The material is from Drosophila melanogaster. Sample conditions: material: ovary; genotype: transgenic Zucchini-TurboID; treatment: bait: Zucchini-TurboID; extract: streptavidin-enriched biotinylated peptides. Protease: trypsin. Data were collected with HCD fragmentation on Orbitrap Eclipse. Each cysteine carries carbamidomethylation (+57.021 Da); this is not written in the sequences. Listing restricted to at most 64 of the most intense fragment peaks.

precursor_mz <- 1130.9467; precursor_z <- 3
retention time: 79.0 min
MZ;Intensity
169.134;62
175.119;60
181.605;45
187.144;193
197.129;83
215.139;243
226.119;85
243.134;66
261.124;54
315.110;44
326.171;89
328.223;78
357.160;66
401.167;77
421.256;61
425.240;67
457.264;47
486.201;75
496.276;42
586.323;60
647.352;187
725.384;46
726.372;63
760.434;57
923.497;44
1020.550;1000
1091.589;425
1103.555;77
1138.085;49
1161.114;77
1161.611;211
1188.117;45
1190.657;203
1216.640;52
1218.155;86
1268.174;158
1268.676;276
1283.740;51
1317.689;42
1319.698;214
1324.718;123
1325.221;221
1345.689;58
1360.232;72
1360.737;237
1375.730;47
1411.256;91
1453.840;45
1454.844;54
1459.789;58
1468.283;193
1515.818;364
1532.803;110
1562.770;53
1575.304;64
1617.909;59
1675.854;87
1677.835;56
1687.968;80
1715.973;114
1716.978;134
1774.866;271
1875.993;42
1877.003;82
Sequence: TLLENTAITIGRLGYVCPVEVAPYLPEFVR
Est. probability: 0.99
Mass error: +3.7 ppm; Intensity explained: 71%; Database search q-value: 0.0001; Taxon: Drosophila melanogaster; Order not fixed by the main ion series: T1-L2, N5-T6, T9-I10, G11-R12, L13-G14, Y15-V16, P18-V19, P26-E27, F28-V29
Peak annotations: y1 = 175.119, a2 = 187.144, b2-H2O = 197.129, b2 = 215.139, int(LE) = 243.134, int(PY) = 261.124, int(PVE) = 326.171, b3 = 328.223, int(VCP) = 357.160, y3 = 421.256, int(PVEV) = 425.240, b4 = 457.264, int(CPVE) = 486.201, int(PVEVA) = 496.276, y5 = 647.352, b7-H2O = 725.384, b7-NH3 = 726.372, y6 = 760.434, y7 = 923.497, y8 = 1020.550, y9 = 1091.589, y20²⁺ = 1161.114, y10 = 1190.657, y22²⁺ = 1268.174, y22²⁺ 13C = 1268.676, b12 = 1283.740, y11 = 1319.698, y23²⁺ = 1324.718, y23²⁺ 13C = 1325.221, y24²⁺ = 1360.232, b14 = 1453.840, b14 13C = 1454.844, y13 = 1515.818, y14 = 1675.854, a16 = 1687.968, b16 = 1715.973, b16 13C = 1716.978, b17 = 1875.993, b17 13C = 1877.003
Likely interfering peptide: ATAPTSDVLYVALTSKPDGTSTLFFSYLSSPR, charge 3, m/z 1131.58; its peaks: y9 = 1103.555, y10 = 1216.640, y11 = 1317.689, y16 = 1774.866